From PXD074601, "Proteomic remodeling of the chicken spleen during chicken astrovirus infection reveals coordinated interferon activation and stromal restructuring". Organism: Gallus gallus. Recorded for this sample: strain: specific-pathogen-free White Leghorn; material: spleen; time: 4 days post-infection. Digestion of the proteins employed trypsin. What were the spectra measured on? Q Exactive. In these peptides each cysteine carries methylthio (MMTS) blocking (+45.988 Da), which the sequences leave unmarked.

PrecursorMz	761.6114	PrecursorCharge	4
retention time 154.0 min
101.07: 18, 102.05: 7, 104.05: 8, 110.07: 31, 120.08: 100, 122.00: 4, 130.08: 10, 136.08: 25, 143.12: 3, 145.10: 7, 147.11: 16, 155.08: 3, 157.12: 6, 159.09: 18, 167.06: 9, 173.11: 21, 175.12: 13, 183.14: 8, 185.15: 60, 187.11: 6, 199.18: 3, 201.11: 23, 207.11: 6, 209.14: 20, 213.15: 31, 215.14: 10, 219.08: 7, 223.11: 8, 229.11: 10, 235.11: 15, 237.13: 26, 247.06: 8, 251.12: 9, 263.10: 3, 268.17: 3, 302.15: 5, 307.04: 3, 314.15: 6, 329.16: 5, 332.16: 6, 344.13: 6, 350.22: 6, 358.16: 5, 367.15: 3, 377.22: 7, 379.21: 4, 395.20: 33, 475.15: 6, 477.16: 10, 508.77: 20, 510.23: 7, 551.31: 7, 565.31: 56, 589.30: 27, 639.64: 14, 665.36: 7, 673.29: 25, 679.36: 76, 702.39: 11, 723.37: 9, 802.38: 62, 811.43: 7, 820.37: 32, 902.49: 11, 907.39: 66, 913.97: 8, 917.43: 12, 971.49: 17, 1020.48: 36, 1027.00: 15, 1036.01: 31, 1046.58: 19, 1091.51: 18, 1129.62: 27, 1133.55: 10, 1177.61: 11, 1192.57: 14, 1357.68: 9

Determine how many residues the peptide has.
Its length is 27 residues.

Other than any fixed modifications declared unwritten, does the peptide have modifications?
No, nothing to report.

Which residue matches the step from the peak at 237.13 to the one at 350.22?
Taking the difference yields 113.09, in agreement with leucine or isoleucine (L/I), residue mass 113.08.

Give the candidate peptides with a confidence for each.
HVISTGVQHGIPMPCFTTALSFYDGYR
How sure: 0.99

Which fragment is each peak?
y1 +R 175.12, y3 +GY 395.20, y4 +D 510.23, y5 +Y 673.29, y6 +F 820.37, y7 +S 907.39, y8 +L 1020.48, y9 +A 1091.51, y10 +T 1192.57, b2 +HV 237.13, b3 +I 350.22, b10^2+ 508.77, b11 +I 1129.62, b11^2+ 565.31, b13^2+ +PM 679.36, b15^2+ +PC 802.38, b17-H2O^2+ 917.43, a2 209.14, PC internal 247.06, GIP internal 268.17, PMPC internal 475.15, immonium Q 101.07, immonium M 104.05, immonium H 110.07, immonium F 120.08, immonium Y 136.08

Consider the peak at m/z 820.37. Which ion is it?
At m/z 820.37: y6, corresponding to the last 6 residues (FYDGYR), charge 1+.